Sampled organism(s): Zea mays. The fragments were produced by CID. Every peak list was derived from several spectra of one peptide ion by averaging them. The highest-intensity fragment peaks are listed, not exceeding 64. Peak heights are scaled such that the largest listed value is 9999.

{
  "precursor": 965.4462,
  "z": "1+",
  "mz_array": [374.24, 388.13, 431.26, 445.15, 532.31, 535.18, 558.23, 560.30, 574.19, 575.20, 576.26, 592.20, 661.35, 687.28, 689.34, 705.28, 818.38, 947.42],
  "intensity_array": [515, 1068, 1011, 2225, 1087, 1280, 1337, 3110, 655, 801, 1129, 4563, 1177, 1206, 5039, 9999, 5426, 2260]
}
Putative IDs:
* FIIGEEEE - 99%
Formula: C43H64N8O17
Matched intensity: 93%
Stretches of unproven order: F1-I2
Interpreted peaks:
374.24,b3
388.13,y3-H2O
431.26,b4
445.15,internal GEEE
532.31,a5
535.18,y4
560.30,b5
574.19,y5-H2O
592.20,y5
661.35,a6
687.28,y6-H2O
689.34,b6
705.28,y6
818.38,b7
947.42,p-H2O